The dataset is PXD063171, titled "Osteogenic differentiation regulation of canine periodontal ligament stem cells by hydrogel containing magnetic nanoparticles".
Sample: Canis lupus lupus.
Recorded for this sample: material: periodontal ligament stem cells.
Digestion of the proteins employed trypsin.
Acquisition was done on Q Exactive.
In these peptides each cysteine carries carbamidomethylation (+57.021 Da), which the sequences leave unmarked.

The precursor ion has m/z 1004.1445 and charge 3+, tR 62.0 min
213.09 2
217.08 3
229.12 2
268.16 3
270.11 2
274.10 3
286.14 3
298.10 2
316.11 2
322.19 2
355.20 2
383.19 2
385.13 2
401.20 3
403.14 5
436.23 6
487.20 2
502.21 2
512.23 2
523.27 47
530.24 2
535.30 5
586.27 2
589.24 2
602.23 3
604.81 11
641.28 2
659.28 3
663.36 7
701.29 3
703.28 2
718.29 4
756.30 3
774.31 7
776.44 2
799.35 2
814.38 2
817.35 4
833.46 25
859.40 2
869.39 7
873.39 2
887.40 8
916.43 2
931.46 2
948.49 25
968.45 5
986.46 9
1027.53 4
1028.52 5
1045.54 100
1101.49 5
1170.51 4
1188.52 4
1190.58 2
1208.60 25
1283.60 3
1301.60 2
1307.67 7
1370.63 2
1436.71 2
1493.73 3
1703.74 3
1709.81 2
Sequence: ATLDEEDLVDSLSEGEVYPN(deam)GLQVNFR (0.99)
Modified residues: deamidation on N20
Chemical formula: C130H200N32O50
Theoretical neutral mass: 3009.4091 Da
Intensity explained: 91%
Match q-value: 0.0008
Residues whose order the peaks leave open: A1-D4, S13-E14, F26-R27
Peak annotations:
ion	m/z
internal PN(deam)	213.09
internal SE	217.08
internal LD	229.12
b3-H2O	268.16
internal PN(deam)G	270.11
internal SEG	274.10
internal GEV	286.14
internal EGE-H2O	298.10
internal EGE	316.11
y2	322.19
b4-H2O	383.19
b4	401.20
internal SEGE	403.14
y3	436.23
internal LDEE	487.20
b5-H2O	512.23
y9(2+)	523.27
b5	530.24
y4	535.30
y10(2+)	604.81
b6-H2O	641.28
b6	659.28
y5	663.36
b7-H2O	756.30
b7	774.31
y6	776.44
y7	833.46
a8	859.40
b8-H2O	869.39
b8	887.40
y8-NH3	931.46
y8	948.49
b9-H2O	968.45
b9	986.46
y9-NH3	1028.52
y9	1045.54
b10	1101.49
b11-H2O	1170.51
b11	1188.52
y10	1208.60
b12-H2O	1283.60
b12	1301.60
y11	1307.67
b13-H2O	1370.63
y12	1436.71
y13	1493.73
b16	1703.74
y15	1709.81